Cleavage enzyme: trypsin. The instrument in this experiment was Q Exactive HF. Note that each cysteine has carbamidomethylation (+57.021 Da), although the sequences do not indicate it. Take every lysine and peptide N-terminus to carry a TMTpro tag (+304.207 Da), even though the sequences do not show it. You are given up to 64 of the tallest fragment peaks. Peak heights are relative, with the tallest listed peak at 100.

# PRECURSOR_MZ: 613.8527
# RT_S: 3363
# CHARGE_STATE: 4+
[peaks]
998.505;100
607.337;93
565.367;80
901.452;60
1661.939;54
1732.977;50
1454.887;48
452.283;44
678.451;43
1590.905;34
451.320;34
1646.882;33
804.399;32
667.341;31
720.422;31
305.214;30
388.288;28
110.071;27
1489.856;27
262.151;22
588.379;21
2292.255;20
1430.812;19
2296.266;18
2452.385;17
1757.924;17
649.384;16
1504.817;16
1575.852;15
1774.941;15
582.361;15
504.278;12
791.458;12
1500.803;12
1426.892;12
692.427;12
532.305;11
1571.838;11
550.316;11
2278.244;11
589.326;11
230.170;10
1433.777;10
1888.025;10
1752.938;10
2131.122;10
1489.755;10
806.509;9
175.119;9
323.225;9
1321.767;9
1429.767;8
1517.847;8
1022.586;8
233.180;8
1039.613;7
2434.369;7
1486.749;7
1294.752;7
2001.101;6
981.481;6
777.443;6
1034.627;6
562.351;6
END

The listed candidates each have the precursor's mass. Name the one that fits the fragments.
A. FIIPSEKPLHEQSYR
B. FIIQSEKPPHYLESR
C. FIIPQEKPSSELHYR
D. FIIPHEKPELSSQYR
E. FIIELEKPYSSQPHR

Candidate B: FIIQSEKPPHYLESR. Compare the matched b and y ions: 8 for A, 18 for B, 9 for C, 8 for D and 9 for E.

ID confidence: confident
Interpreted peaks:
110.07	immonium H
175.12	y1
262.15	y2
305.21	whole tag
452.28	b1
504.28	y4
562.35	int(EK)
565.37	b2
649.38	int(SEK)
667.34	y5
678.45	b3
777.44	int(QSEK)
804.40	y6
806.51	b4
901.45	y7
981.48	y8-17
998.51	y8
1022.59	b6
1426.89	a7
1430.81	y9
1454.89	b7
1646.88	y11
1757.92	y12-17
1774.94	y12
1888.03	y13
2001.10	y14
2452.39	precursor